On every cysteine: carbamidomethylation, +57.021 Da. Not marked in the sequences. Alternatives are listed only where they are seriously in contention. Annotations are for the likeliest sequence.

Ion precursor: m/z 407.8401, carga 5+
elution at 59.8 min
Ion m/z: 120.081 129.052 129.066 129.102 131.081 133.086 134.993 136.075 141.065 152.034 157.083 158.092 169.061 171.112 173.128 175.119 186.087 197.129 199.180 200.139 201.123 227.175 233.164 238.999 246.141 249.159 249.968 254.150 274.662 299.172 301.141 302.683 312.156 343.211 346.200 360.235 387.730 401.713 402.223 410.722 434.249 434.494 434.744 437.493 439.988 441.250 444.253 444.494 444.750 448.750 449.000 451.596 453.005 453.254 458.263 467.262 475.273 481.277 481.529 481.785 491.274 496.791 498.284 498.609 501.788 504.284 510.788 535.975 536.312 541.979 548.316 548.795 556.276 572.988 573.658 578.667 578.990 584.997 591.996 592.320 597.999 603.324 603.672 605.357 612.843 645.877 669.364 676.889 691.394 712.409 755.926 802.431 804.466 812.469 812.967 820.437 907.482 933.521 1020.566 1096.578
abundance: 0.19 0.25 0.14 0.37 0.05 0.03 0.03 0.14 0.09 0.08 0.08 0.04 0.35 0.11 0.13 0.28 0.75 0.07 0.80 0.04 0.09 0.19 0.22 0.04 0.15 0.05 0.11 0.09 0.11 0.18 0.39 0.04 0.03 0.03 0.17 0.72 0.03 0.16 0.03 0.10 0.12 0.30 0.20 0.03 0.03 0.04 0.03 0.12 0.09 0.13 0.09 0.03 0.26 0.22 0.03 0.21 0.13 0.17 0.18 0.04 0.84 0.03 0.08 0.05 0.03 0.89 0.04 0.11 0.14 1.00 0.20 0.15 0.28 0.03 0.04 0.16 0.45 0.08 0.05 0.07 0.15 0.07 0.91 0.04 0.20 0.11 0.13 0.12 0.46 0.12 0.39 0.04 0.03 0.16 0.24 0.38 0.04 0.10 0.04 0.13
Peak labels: y1 (175.119) | y3 (360.235) | y4 (491.274) | y4^2 (246.141) | y5^2 (302.683) | y6 (691.394) | y6^2 (346.200) | y7 (820.437) | y7^2 (410.722) | y8 (933.521) | y8^2 (467.262) | y9 (1096.578) | y9^2 (548.795) | y10^2 (612.843) | y11^2 (676.889) | y11^3 (451.596) | y12^2 (712.409) | y12^3 (475.273) | y13^2 (755.926) | y13^3 (504.284) | y14^2 (812.469) | y14^3 (541.979) | y16^3 (603.672) | b2 (227.175) | y1-NH3 (158.092) | y3-NH3 (343.211) | y7-H2O (802.431) | y7-H2O^2 (401.713) | y8-H2O^2 (458.263) | a2 (199.180) | internal LG (171.112) | internal LS-CO (173.128) | internal GQ (186.087) | internal AK (200.139) | internal LS (201.123) | internal LGQ (299.172) | Y immonium (136.075) | y14^2 iso1 (812.967)
Peptide candidates:
#1 LLGQLSAKKYLESLMGKR (confidence 99%)
Modified residues: none; Formula: C91H159N25O25S; Precursor error: -0.9 ppm; Intensity explained: 59%; Bond coverage: 14 of 17; Protein match: VIP peptides (VIP, P01282); Protein positions: 93-110; Order not fixed by the main ion series: G3-Q4, G16-K17

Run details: This sample is of Homo sapiens origin. Digestion of the proteins employed trypsin. Peptide fragmentation: HCD.